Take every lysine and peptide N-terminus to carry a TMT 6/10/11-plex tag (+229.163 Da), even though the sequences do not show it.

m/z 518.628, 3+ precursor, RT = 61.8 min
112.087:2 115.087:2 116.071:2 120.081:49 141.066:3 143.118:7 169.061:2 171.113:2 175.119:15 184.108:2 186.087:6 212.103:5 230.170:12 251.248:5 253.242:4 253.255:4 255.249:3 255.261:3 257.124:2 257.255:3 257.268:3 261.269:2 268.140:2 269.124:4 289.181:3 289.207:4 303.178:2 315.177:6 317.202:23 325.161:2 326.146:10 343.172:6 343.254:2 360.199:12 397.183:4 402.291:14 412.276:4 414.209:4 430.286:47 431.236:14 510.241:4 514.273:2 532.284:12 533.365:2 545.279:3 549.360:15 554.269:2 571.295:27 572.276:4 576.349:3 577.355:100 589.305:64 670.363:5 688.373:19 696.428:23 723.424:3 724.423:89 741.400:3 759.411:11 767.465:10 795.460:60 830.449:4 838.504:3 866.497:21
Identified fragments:
y1 +R 175.119
y2 +Q 303.178
y3 +G 360.199
y4 +A 431.236
y5 +T 532.284
y6 +G 589.305
y7 +V 688.373
y8 +A 759.411
y9 +A 830.449
b1 +S 317.202
b2 +I 430.286
b3 +F 577.355
b4 +F 724.423
b5 +A 795.460
b6 +A 866.497
y3-NH3 343.172
y4-NH3 414.209
y5-H2O 514.273
y6-H2O 571.295
y6-NH3 572.276
y7-H2O 670.363
y8-H2O 741.400
b2-H2O 412.276
a1 289.207
a2 402.291
a3 549.360
a4 696.428
a5 767.465
a6 838.504
internal AV-CO 143.118
internal AV 171.113
internal GQ 186.087
internal AGQ 257.124
immonium R-NH3 112.087
immonium F 120.081
cleaved tag 230.170
Interpretation: SIFFAAVGTAGQR (99%)
Mods: only the fixed ones
Backbone bonds with an ion: 12 of 12
Neutral mass: 1552.862 Da
Stretches of unproven order: none

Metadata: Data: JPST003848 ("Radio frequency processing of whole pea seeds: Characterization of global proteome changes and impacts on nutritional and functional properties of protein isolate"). The sample comes from Lathyrus oleraceus subsp. oleraceus. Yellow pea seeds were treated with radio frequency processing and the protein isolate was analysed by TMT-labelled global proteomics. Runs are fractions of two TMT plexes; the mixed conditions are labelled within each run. The sample: material: seed protein isolate. Digest: trypsin. MS/MS acquired on Q Exactive.